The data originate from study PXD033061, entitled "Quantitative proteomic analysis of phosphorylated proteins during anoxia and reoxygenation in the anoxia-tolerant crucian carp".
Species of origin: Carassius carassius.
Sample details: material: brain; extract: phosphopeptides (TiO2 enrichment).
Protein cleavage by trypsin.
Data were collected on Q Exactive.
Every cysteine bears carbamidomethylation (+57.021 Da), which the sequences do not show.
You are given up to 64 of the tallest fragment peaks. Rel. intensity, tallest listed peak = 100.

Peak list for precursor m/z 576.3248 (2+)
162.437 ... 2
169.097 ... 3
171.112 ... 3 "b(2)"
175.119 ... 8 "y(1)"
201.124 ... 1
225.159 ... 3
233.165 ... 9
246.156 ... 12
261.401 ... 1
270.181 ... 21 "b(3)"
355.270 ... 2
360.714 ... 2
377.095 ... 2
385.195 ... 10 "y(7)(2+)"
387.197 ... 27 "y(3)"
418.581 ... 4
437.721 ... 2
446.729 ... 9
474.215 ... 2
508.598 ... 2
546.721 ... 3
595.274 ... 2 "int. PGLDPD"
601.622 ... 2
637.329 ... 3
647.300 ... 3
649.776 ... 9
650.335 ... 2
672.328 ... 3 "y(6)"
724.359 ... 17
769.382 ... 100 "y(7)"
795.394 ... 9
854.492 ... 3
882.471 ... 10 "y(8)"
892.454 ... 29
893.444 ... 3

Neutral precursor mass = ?
1150.635 Da, i.e. (m/z − 1.00728) × 2.

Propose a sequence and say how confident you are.
IGVLPGLDPDR
Certainty: confident, 99%
Probable second peptide in the scan: LFPASYLDAR/2 at m/z 576.81, with y(2) 246.156, y(5) 637.329, y(6) 724.359, y(7) 795.394, y(8) 892.454